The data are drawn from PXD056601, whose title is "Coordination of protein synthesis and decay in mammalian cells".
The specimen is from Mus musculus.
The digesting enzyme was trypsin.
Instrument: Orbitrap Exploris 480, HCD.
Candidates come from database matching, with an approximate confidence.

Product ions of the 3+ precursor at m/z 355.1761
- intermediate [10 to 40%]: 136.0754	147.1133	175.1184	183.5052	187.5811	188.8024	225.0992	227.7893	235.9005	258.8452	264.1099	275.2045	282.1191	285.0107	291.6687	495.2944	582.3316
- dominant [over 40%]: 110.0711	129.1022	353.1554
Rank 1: HSGAESGYKK 99%
Monoisotopic mass: 1062.5094 Da
Precursor error: -2.8 ppm
Share of listed intensity explained: 74%
From protein: Cell growth-regulating nucleolar protein (Lyar, Q08288)
Protein positions: 284-293
Protein's organism: Mus musculus
Neutral mass: 1062.506 Da
Residues the ladder does not order: H1-S2, G7-Y8
Fragment annotation: immonium H at 110.07, y1-H2O+ at 129.10, immonium Y at 136.08, y1+ at 147.11, b2+ at 225.10, b3-H2O+ at 264.11, y2+ at 275.20, b3+ at 282.12, y5++ at 291.67, b4+ at 353.16, y4+ at 495.29, y5+ at 582.33